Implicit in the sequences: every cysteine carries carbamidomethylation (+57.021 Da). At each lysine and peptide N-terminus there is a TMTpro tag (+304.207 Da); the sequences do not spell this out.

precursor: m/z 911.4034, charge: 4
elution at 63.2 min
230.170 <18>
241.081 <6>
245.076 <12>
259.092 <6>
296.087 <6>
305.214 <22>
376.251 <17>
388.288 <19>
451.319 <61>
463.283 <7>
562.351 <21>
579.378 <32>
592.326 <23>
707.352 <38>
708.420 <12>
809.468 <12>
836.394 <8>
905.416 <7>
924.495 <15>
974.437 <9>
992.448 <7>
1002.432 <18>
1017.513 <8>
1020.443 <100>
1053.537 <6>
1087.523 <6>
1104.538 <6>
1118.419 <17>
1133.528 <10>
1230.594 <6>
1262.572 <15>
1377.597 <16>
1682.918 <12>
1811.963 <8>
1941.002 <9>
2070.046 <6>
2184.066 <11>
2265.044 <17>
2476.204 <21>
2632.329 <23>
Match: ASEDES[Phospho]DLEDEEEKS[Phospho]QEDTEQK
Confidence: high
Modifications: phosphorylation on S6 and phosphorylation on S15
Calculated mass: 3641.5852 Da
Mass error: -0.2 ppm
Bonds covered: 12 of 21
Protein: DNA replication licensing factor MCM3 (Mcm3, P25206)
Species: Mus musculus
Precursor neutral mass: 3641.584 Da
Peak assignments:
241.081 → int EE-H2O
245.076 → int ED
259.092 → int EE
305.214 → intact tag
376.251 → b(1)
451.319 → y(1)
463.283 → b(2)
562.351 → y(2)-NH3
579.378 → y(2)
592.326 → b(3)
707.352 → b(4)
708.420 → y(3)
809.468 → y(4)
836.394 → b(5)
905.416 → b(6)-H3PO4
924.495 → y(5)
1020.443 → b(7)-H3PO4
1053.537 → y(6)
1118.419 → b(7)
1133.528 → b(8)-H3PO4
1262.572 → b(9)-H3PO4
1377.597 → b(10)-H3PO4
1682.918 → y(9)-H3PO4
1811.963 → y(10)-H3PO4
1941.002 → y(11)-H3PO4
2070.046 → y(12)-H3PO4
2265.044 → y(13)-H2O

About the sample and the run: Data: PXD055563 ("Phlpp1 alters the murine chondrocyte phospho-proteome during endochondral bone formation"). The sample was obtained from Mus musculus. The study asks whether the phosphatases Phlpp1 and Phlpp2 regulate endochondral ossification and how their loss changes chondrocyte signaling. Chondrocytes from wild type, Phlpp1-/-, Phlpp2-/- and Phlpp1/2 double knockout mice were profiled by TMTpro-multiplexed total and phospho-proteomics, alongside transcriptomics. Conditions of this sample: material: chondrocytes; extract: phosphopeptide enriched (Fe-NTA); fraction: 11. Proteolysis: trypsin. Mass spectrometer: Orbitrap Fusion Lumos.